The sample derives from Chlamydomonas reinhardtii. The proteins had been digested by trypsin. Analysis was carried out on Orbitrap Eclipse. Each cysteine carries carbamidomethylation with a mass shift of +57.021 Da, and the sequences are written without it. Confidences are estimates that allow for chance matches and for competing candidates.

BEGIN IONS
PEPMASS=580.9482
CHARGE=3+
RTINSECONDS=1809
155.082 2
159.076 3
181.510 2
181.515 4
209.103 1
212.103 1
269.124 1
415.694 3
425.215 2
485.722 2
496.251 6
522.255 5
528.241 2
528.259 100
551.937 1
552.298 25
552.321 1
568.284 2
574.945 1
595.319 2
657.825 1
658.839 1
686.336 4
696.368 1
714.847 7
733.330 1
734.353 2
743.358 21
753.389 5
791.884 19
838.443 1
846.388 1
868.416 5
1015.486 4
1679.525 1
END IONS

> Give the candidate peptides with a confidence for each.
SAPGGGGGGKFDGTVAYSR, 99%

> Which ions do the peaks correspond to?
b2 = 159.076 | int. PGG = 212.103 | int. PGGG = 269.124 | y3 = 425.215 | b12-18^2+ = 485.722 | y4 = 496.251 | y17^3+ = 528.259 | y18^3+ = 551.937 | parent-18^3+ = 574.945 | y5 = 595.319 | y13^2+ = 657.825 | y14^2+ = 686.336 | y6 = 696.368 | y15^2+ = 714.847 | y16-18^2+ = 734.353 | y16^2+ = 743.358 | y7 = 753.389 | y17^2+ = 791.884 | y8 = 868.416 | y9 = 1015.486